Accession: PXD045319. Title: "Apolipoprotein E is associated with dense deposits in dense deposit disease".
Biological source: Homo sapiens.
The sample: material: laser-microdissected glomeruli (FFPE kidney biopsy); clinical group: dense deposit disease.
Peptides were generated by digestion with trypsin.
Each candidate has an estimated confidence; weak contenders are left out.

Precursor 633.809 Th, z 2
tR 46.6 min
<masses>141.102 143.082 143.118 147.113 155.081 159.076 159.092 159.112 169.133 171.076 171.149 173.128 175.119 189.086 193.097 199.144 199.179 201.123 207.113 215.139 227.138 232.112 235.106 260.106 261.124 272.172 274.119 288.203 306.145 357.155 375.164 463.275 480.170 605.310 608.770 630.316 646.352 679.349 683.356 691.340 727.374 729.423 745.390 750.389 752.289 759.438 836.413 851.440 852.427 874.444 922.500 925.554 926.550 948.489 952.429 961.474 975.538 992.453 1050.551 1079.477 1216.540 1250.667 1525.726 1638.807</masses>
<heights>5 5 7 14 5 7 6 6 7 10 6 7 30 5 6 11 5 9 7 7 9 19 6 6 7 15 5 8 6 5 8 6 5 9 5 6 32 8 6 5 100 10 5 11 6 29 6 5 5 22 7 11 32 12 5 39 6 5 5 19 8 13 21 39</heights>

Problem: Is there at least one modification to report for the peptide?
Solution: No reportable modification.

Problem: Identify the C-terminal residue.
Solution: R, that is, arginine.

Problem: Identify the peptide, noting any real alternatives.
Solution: TGFSFPTQEPR (prob. 99%)

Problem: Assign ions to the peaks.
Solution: 159.076 b2, 175.119 y1, 272.172 y2, 306.145 b3, 375.164 b4-H2O, 630.316 y5, 727.374 y6, 874.444 y7, 961.474 y8

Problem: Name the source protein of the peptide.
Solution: Vinexin (SORBS3, O60504), residues 567 to 577.

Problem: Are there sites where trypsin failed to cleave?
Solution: Zero.

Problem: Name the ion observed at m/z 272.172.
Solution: m/z 272.172 is identified as y2, representing the last 2 residues (PR), charge 1+.